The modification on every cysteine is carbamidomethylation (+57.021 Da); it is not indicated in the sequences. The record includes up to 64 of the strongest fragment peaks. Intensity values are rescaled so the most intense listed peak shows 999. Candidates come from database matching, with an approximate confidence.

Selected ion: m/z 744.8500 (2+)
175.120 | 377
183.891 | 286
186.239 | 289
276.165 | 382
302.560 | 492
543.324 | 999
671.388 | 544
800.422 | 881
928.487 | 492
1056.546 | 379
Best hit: (ac)-STSDQQEQGPLTR
Posterior probability: 99%
Mods: acetylation on the N-terminus | Precursor mass error: +0.2 ppm | Matched intensity: 79% | Bond coverage: 7 of 12 | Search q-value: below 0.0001 | Observed mass: 1487.685 Da | Order taken from the database: S1-D4, G9-L11
Fragment ions:
175.120 | 377 <y1+>
183.891 | 286 <?>
186.239 | 289 <?>
276.165 | 382 <y2+>
302.560 | 492 <?>
543.324 | 999 <y5+>
671.388 | 544 <y6+>
800.422 | 881 <y7+>
928.487 | 492 <y8+>
1056.546 | 379 <y9+>

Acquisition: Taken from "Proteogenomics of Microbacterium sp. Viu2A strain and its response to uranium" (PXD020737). Sample organism: Microbacterium sp. Proteins separated briefly by SDS-PAGE, excised as polyacrylamide bands, trypsin-digested; peptides analysed by nanoLC-MS/MS on a Q Exactive HF with a 180-min gradient. Digested with trypsin. MS used: Q Exactive HF.